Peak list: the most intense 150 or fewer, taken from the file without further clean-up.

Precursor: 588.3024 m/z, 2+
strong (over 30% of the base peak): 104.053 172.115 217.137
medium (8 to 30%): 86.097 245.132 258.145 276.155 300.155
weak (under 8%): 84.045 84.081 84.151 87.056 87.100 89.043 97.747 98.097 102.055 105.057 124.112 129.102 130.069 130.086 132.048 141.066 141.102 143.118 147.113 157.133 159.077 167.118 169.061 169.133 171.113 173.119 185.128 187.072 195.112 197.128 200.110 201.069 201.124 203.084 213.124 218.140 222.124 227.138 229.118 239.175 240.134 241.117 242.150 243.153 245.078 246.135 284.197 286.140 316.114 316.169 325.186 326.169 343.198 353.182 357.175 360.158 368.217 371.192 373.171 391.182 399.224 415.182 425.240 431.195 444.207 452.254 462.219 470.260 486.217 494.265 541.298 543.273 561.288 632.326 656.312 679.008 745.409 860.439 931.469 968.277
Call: MLADLAVADEK
Probability: 99%
Mods: none
Elemental formula: C50H86N12O18S
Theoretical neutral mass: 1174.5904 Da
Precursor mass error: -0.1 ppm
Bonds covered: 9 of 10
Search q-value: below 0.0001
Source protein: Large ribosomal subunit protein bL20 (rplT, A0A0B6AUA3)
Position in protein: 94-104
Taxon: Priestia megaterium
Observed mass: 1174.590 Da
Residues the ladder does not order: M1-L2
Peak assignments: 84.05 is Imm-E-H2O, 84.08 is Imm-K-NH3, 86.10 is Imm-L/I, 87.10 is Imm-L/I M+1, 102.06 is Imm-E, 104.05 is Imm-M, 105.06 is Imm-M M+1, 129.10 is y1-H2O, 130.09 is y1-NH3, 143.12 is internal AV-CO, 147.11 is y1, 157.13 is internal LA-CO, 159.08 is internal AD-CO, 171.11 is internal AV, 185.13 is internal LA, 187.07 is internal AD, 201.12 is internal DL-CO, 217.14 is a2, 218.14 is a2 M+1, 229.12 is internal DL, 242.15 is internal AVA, 245.08 is internal DE, 245.13 is b2, 246.14 is b2 M+1, 258.15 is y2-H2O, 276.16 is y2, 284.20 is internal LAV, 286.14 is internal VAD, 300.16 is internal LAD, 316.11 is internal ADE, 316.17 is b3, 357.18 is internal AVAD, 371.19 is internal ADLA, 373.17 is y3-H2O, 391.18 is y3, 399.22 is internal DLAV, 415.18 is internal VADE, 431.20 is b4, 444.21 is y4-H2O, 462.22 is y4, 543.27 is y5-H2O, 561.29 is y5, 632.33 is y6, 745.41 is y7, 860.44 is y8, 931.47 is y9

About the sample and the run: Derived from Priestia megaterium NBRC 15308 = ATCC 14581. The sample: strain: NBRC 15308 (ATCC 14581). Digestion was done with trypsin. Source instrument: Q Exactive.